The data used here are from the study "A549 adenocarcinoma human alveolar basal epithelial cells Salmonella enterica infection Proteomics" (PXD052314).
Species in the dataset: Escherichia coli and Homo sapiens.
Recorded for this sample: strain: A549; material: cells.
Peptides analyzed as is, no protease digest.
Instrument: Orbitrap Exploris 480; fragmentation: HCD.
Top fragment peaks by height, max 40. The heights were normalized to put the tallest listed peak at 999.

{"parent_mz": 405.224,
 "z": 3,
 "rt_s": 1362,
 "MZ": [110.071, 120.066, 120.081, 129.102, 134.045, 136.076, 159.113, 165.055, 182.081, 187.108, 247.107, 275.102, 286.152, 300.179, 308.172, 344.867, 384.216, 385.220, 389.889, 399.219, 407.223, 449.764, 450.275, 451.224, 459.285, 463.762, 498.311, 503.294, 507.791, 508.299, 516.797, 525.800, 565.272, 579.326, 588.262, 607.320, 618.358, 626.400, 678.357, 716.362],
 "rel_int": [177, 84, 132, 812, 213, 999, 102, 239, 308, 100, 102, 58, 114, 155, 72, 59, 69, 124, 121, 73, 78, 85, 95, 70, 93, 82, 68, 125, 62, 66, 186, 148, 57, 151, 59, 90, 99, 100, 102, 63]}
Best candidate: ERVLKKYDY, 99%
Matched intensity: 38% | Cleavages seen: 6 of 8 | From protein: Protein Niban 2 (NIBAN2, Q96TA1) | Measured neutral mass: 1212.650 Da | Residues the ladder does not order: E1-R2, K6-Y7
Annotation: 136.08 [imm Y] | 182.08 [y1+] | 516.80 [b8++] | 385.22 [b3+] | 286.15 [b2+] | 626.40 [b5+] | 450.28 [b7-H2O++] | 459.29 [b7++] | 399.22 [precursor-H2O+++] | 716.36 [y5+] | 507.79 [b8-H2O++] | 588.26 [y4+]